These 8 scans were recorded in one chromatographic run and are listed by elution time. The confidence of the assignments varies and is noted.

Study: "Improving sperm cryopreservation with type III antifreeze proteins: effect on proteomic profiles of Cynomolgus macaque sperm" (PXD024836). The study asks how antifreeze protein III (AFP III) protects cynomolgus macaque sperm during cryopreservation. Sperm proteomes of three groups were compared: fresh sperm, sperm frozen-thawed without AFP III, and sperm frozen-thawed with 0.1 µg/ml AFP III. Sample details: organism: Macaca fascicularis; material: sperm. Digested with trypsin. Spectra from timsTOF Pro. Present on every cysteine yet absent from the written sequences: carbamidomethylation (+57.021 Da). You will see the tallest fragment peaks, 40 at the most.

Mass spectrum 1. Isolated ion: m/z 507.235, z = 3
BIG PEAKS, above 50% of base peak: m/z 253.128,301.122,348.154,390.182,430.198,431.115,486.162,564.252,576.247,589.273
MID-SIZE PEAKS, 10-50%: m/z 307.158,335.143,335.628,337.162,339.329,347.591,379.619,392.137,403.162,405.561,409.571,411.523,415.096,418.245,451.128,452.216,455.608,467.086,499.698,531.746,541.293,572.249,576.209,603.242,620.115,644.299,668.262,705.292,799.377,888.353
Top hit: YHSQSTQVQAHPH (very low)
Precursor neutral mass: 1518.683 Da
Fragment annotation: 589.273 y5, 253.128 y2, 390.182 y3, 603.242 b5, 572.249 y5-NH3, 799.377 y7-NH3

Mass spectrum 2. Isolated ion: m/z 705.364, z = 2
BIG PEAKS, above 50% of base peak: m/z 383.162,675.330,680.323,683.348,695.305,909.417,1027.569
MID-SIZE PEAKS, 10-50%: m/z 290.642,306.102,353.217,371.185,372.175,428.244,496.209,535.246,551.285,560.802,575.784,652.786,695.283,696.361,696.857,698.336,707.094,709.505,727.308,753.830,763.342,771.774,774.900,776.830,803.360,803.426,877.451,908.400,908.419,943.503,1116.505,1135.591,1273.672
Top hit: HSGTPVTNNLLEK (very low)
Precursor neutral mass: 1408.713 Da
Fragment annotation: 1027.569 y9, 383.162 b4, 680.323 b7, 696.857 parent-NH3²⁺, 696.361 parent-H2O²⁺, 908.419 b9

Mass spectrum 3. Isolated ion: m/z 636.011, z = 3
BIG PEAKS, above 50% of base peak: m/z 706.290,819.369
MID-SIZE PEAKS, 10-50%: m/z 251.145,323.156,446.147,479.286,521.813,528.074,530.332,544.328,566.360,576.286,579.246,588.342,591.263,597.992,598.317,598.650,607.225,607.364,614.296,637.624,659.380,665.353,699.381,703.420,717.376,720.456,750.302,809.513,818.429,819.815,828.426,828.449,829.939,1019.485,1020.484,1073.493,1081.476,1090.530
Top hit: LHGGLKPLASLLN(+0.98)NTDNK (medium); or LHGGLKPLASLLNNTDN(+0.98)K (very low)
Precursor neutral mass: 1905.011 Da
Fragment annotation for the leading candidate: 706.290 y6, 819.369 y7, 598.650 y17³⁺+i, 588.342 b6-H2O, 598.317 y17³⁺, 591.263 y5, 544.328 b11²⁺, 703.420 b7, 446.147 int. N(+0.98)NTD, 251.145 b2, 1073.493 y10-NH3, 1090.530 y10, 1019.485 y9, 479.286 b10-NH3²⁺, 828.449 y16²⁺

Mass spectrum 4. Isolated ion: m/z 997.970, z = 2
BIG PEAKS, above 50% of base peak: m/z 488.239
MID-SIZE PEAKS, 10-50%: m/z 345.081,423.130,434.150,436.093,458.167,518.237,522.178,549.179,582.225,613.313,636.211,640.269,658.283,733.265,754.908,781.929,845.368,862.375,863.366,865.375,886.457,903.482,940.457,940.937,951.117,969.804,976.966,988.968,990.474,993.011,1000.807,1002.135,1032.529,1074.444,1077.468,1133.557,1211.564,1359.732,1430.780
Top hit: DCCISLLTESSLKPTDR (high)
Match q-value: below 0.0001 | Precursor neutral mass: 1993.925 Da
Fragment annotation: 488.239 y4, 862.375 b7, 940.457 y16²⁺, 436.093 b3, 1032.529 y9, 903.482 y8, 1359.732 y12, 636.211 b5, 886.457 y8-NH3, 549.179 b4, 988.968 parent-H2O²⁺, 1133.557 y10, 1074.444 b9-H2O, 434.150 int. CCI

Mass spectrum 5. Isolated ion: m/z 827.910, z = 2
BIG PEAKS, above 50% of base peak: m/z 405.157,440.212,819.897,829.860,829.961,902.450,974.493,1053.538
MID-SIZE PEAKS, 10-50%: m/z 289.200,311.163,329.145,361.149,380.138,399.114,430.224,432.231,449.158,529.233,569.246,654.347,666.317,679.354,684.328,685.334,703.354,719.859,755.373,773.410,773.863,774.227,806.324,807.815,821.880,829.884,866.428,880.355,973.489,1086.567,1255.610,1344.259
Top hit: NT(-18.01)LEEIAELQEDIR (very low); or NTLE(-18.01)EIAELQEDIR (very low)
Precursor neutral mass: 1653.805 Da
Fragment annotation for the leading candidate: 440.212 b4, 902.450 y7, 569.246 b5, 973.489 y8, 1086.567 y9, 773.410 y6

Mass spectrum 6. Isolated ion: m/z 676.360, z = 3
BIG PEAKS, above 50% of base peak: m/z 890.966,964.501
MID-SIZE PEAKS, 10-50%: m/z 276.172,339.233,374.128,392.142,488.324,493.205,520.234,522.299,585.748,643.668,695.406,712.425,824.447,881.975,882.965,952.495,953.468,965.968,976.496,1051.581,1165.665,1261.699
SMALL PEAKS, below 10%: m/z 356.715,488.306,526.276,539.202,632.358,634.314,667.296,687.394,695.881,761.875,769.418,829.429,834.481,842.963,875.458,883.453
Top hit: VFDEFKPLVE(-18.01)EPQNLIK (very low); or VFDEFKPLVEE(-18.01)PQNLIK (very low)
Precursor neutral mass: 2026.058 Da
Fragment annotation for the leading candidate: 890.966 y15²⁺, 964.501 y16²⁺, 1261.699 y11, 695.406 y12²⁺, 952.495 y8, 712.425 y6, 392.142 int. FDE, 520.234 int. DEFK, 374.128 int. FDE-H2O, 976.496 b8, 1051.581 y9, 881.975 y15-H2O²⁺, 339.233 int. KPL, 824.447 y7-NH3, 539.202 int. FDEF, 356.715 y6²⁺, 761.875 b13-H2O²⁺

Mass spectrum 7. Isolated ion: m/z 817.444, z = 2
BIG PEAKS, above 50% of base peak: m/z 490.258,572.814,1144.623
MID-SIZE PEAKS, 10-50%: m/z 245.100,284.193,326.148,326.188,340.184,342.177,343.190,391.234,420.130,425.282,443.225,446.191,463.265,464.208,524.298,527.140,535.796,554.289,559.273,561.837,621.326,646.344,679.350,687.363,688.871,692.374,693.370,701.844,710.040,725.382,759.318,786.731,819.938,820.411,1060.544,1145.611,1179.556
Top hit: LASAFPLELAYVPSR (medium)
Precursor neutral mass: 1632.873 Da
Fragment annotation: 1144.623 y10, 490.258 b5, 572.814 y10²⁺, 646.344 y11²⁺, 524.298 y9²⁺, 343.190 b4, 342.177 y3-NH3, 687.363 int. PLELAY, 621.326 y5, 725.382 y13²⁺, 340.184 int. PLE, 692.374 y6

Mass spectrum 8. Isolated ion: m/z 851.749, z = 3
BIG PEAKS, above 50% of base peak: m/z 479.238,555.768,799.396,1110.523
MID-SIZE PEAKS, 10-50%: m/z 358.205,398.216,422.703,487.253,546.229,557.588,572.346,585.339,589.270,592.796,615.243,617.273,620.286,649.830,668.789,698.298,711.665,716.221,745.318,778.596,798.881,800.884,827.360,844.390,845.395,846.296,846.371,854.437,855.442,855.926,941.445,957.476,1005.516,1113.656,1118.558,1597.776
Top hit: ACVNTAQVLPFLEPCTQQVLGAH (fairly high)
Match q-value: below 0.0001 | Precursor neutral mass: 2552.225 Da
Fragment annotation: 1110.523 y10, 555.768 y10²⁺, 745.318 b7, 487.253 int. PFLE, 855.442 y15²⁺, 957.476 b9, 845.395 b8+i, 844.390 b8, 546.229 b5, 617.273 b6, 827.360 b8-NH3, 589.270 a6, 798.881 y14²⁺, 620.286 y11²⁺